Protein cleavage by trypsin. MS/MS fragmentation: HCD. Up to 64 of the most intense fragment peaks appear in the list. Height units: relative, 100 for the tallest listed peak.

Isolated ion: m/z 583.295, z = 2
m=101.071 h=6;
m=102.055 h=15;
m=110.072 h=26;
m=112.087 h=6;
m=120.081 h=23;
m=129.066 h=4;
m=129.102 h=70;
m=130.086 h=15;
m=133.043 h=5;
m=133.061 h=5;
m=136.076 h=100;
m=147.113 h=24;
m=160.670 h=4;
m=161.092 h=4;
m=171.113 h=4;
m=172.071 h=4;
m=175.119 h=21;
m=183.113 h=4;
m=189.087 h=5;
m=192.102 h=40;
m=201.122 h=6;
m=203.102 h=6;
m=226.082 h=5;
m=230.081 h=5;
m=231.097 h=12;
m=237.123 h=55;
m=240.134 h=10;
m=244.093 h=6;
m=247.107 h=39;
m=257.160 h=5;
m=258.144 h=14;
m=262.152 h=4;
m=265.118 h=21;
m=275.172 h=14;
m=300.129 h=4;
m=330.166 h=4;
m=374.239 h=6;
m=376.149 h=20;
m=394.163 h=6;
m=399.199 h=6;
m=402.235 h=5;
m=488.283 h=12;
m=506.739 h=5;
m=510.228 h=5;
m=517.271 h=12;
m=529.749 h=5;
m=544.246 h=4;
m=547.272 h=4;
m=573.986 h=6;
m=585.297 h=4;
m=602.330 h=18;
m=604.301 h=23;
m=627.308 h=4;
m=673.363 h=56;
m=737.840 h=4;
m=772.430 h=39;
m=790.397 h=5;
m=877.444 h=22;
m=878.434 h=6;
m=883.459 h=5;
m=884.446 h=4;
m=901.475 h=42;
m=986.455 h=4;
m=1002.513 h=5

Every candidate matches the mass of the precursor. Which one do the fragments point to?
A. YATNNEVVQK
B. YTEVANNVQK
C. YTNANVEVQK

Option B: YTEVANNVQK.

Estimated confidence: 0.99
Matched peaks:
147.113	y1
275.172	y2
374.239	y3
488.283	y4
602.330	y5
673.363	y6
772.430	y7
901.475	y8
1002.513	y9
265.118	b2
394.163	b3
129.102	y1-H2O
130.086	y1-NH3
257.160	y2-H2O
258.144	y2-NH3
585.297	y5-NH3
883.459	y8-H2O
884.446	y8-NH3
247.107	b2-H2O
376.149	b3-H2O
237.123	a2
171.113	int. VA
203.102	int. TE-CO
231.097	int. TE
300.129	int. ANN
330.166	int. TEV
399.199	int. VANN
101.071	imm(Q)
102.055	imm(E)
136.076	imm(Y)